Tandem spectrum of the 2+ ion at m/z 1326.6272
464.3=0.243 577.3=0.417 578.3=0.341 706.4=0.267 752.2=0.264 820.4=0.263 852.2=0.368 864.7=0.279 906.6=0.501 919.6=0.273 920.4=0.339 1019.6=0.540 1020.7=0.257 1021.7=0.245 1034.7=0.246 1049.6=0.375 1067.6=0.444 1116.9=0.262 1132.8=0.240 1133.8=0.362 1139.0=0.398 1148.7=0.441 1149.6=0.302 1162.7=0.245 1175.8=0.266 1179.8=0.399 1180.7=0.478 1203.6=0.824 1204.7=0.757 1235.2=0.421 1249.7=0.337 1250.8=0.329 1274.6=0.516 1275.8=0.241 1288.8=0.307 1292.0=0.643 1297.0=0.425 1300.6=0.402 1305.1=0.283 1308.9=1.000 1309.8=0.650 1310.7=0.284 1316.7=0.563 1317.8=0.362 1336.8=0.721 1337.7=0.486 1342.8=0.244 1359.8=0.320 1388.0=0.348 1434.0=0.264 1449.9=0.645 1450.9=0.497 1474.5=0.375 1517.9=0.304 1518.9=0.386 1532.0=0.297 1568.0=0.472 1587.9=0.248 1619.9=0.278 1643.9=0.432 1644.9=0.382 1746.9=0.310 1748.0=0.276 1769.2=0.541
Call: ALGFDDDQFGHISTGGGASLELMEGK, 90%
Mods: none
Elemental formula: C114H174N30O41S
Calculated monoisotopic mass: 2651.2173 Da
Error: +8.5 ppm
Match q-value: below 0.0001
Protein match: Phosphoglycerate kinase (pgk, U1F9C7)
Protein positions: 365-390
Residues the ladder does not order: A1-F4, D5-F9, G10-H11, G17-A18, S19-L20, M23-K26
Assigned peaks:
464.3,y4+
577.3,y5+
706.4,y6+
906.6,y8+
1034.7,y10+
1049.6,b10-NH3+
1132.8,y22++
1148.7,y12+
1149.6,y12+ 13C
1175.8,a11+
1203.6,b11+
1204.7,b11+ 13C
1249.7,y13+
1250.8,y13+ 13C
1288.8,a12+
1316.7,b12+
1336.8,y14+
1337.7,y14+ 13C
1449.9,y15+
1450.9,y15+ 13C
1643.9,y17+
1644.9,y17+ 13C
1746.9,b18+
1748.0,b18+ 13C

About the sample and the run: The sample analysed here came from Cutibacterium granulosum DSM 20700. Protein digestion was performed with trypsin. These are CID spectra acquired on Orbitrap Fusion Lumos. Fragment m/z values are accurate only to about 0.5.